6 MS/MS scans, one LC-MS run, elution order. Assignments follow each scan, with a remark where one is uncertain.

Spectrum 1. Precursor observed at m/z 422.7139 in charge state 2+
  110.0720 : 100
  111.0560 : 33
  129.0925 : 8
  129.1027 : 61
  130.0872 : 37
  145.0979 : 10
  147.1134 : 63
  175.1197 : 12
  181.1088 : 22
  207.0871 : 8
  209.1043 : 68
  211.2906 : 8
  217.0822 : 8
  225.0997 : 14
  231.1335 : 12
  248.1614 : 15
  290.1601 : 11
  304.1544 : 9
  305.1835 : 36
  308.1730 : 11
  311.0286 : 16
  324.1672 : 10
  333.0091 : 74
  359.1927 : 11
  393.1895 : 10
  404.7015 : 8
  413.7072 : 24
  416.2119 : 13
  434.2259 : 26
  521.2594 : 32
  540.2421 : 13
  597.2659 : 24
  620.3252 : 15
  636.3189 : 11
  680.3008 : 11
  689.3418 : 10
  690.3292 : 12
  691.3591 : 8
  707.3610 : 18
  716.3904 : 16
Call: H(ox)AVSEGTK, toss-up
What each peak is: imm H = 110.0720, y1-H2O = 129.1027, y1-NH3 = 130.0872, y1 = 147.1134, b2-H2O = 207.0871, y4-NH3++ = 209.1043, SE internal = 217.0822, b2 = 225.0997, y2-NH3 = 231.1335, y2 = 248.1614, y3 = 305.1835, b3 = 324.1672, b4-H2O = 393.1895, p-H2O++ = 413.7072, y4-H2O = 416.2119, y4 = 434.2259, y5 = 521.2594, b5 = 540.2421, b6 = 597.2659, y6 = 620.3252, b7-H2O = 680.3008, y7 = 691.3591

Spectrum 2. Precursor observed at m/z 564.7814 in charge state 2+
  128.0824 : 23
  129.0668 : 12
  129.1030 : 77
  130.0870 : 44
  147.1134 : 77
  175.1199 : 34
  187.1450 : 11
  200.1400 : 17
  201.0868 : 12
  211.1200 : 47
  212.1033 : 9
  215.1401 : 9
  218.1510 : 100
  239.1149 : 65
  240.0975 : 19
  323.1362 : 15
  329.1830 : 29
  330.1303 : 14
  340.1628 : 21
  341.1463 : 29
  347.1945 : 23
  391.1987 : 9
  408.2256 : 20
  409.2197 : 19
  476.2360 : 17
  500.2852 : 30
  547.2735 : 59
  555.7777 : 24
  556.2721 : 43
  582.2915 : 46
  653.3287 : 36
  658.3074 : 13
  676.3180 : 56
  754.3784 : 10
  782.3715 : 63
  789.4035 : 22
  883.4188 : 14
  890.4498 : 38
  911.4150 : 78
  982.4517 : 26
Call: QQT(-h2o)LEAEEAK, toss-up
What each peak is: y1-H2O = 129.1030, y1-NH3 = 130.0870, y1 = 147.1134, y2-H2O = 200.1400, EA internal = 201.0868, QT(-h2o) internal = 212.1033, y2 = 218.1510, b2-H2O = 239.1149, b2-NH3 = 240.0975, b3-NH3 = 323.1362, y3-H2O = 329.1830, EAE internal = 330.1303, b3 = 340.1628, y3 = 347.1945, y4 = 476.2360, y5 = 547.2735, p-H2O++ = 555.7777, p-NH3++ = 556.2721, b5 = 582.2915, b6 = 653.3287, y6-H2O = 658.3074, y6 = 676.3180, a7 = 754.3784, b7 = 782.3715, y7 = 789.4035, a8 = 883.4188, b8 = 911.4150, b9 = 982.4517

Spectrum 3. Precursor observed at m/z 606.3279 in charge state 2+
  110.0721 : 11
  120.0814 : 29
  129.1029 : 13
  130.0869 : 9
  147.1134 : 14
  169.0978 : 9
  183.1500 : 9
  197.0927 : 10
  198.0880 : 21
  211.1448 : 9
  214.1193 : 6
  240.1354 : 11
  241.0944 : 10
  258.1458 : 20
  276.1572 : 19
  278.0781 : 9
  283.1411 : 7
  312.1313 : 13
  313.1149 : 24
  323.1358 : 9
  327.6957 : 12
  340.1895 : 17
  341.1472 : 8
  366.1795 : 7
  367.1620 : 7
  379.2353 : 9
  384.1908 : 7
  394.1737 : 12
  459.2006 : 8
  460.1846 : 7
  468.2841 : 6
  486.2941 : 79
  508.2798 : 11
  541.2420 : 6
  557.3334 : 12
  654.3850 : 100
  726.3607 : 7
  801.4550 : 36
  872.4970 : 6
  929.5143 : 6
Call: VNS(-h2o)GAFPAPIEK, very likely
What each peak is: imm F = 120.0814, y1-H2O = 129.1029, y1-NH3 = 130.0869, y1 = 147.1134, PA internal = 169.0978, PI-CO internal = 183.1500, b2-NH3 = 197.0927, S(-h2o)GA internal = 198.0880, PI internal = 211.1448, b2 = 214.1193, NS(-h2o)G internal = 241.0944, y2-H2O = 258.1458, y2 = 276.1572, b3 = 283.1411, NS(-h2o)GA internal = 312.1313, b4-NH3 = 323.1358, y6++ = 327.6957, PIE internal = 340.1895, PAPI internal = 379.2353, b5-NH3 = 394.1737, y4-H2O = 468.2841, y4 = 486.2941, PAPIE internal = 508.2798, b6-NH3 = 541.2420, y5 = 557.3334, y6 = 654.3850, b8 = 726.3607, y7 = 801.4550, y8 = 872.4970, y9 = 929.5143

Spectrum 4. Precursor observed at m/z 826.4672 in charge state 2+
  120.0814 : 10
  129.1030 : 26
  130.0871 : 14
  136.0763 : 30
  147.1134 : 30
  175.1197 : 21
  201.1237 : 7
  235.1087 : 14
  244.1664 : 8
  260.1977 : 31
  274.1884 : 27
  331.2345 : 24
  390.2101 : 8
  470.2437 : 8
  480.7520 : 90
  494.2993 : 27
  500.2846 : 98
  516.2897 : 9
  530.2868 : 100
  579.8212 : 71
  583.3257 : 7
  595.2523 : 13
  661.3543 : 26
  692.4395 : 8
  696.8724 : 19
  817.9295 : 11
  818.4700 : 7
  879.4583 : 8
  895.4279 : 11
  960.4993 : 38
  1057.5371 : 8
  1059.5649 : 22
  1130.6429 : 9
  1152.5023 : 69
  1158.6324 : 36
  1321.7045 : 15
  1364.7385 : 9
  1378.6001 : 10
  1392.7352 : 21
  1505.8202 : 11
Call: RK(cam)TVTAMDVVYALK, long shot; RKTVTAM(cam)DVVYALK, long shot
What each peak is, taking the likeliest candidate: y1-H2O = 129.1030, y1-NH3 = 130.0871, imm Y = 136.0763, y1 = 147.1134, TV internal = 201.1237, YA internal = 235.1087, y2 = 260.1977, y3 = 331.2345, b8++ = 480.7520, y4 = 494.2993, b9++ = 530.2868, b10++ = 579.8212, b11++ = 661.3543, y6 = 692.4395, b12++ = 696.8724, b8 = 960.4993, b9 = 1059.5649, a10 = 1130.6429, b10 = 1158.6324, b11 = 1321.7045, a12 = 1364.7385, b12 = 1392.7352, b13 = 1505.8202

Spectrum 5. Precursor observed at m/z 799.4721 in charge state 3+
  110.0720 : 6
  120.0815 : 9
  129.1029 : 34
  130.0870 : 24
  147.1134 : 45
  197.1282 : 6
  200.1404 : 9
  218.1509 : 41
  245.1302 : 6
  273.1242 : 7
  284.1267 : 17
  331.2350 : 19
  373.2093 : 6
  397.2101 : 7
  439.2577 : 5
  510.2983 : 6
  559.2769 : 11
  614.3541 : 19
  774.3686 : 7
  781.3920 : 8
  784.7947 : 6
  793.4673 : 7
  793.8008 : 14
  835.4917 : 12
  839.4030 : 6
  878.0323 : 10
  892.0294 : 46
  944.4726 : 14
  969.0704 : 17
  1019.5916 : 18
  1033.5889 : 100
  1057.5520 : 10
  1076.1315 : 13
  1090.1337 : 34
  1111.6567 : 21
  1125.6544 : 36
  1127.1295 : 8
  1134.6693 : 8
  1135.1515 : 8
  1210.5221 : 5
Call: STITSREIQTAVRLLLPGELAK, likely; TTLTSREVQTAVRLLLPGELAK, long shot
What each peak is, taking the likeliest candidate: y1-H2O = 129.1029, y1-NH3 = 130.0870, y1 = 147.1134, y2-H2O = 200.1404, y2 = 218.1509, PGE internal = 284.1267, y3 = 331.2350, LPGE internal = 397.2101, y6 = 614.3541, p-H2O+++ = 793.4673, p-NH3+++ = 793.8008, b15++ = 835.4917, b16++ = 892.0294, b18++ = 969.0704, b19++ = 1033.5889, b20++ = 1090.1337, b21++ = 1125.6544

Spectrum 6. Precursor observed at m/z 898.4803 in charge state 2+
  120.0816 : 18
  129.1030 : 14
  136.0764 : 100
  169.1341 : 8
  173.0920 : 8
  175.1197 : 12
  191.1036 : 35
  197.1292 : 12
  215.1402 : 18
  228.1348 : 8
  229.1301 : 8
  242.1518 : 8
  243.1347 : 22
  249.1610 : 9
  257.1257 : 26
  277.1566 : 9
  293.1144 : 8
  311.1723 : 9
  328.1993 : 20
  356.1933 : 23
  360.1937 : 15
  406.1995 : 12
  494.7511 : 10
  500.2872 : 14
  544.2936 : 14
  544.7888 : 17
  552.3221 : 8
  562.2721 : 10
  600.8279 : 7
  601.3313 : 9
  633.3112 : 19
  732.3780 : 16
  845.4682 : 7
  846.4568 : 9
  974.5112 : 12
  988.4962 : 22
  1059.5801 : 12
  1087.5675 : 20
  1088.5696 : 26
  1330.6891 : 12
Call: VGAGAPVYMAAVLEYLTA, very likely
What each peak is: a2 = 129.1030, imm Y = 136.0764, y2-H2O = 173.0920, y2 = 191.1036, b3 = 228.1348, AAV internal = 242.1518, GAGA internal = 257.1257, a5 = 328.1993, b5 = 356.1933, PVY internal = 360.1937, LEY internal = 406.1995, b7 = 552.3221, PVYMA internal = 562.2721, PVYMAA internal = 633.3112, b11 = 988.4962, b12 = 1087.5675, b12 13C = 1088.5696

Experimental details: The sample was prepared from Homo sapiens. Digested with trypsin. Tandem mass spectra were obtained on Q Exactive by means of HCD fragmentation.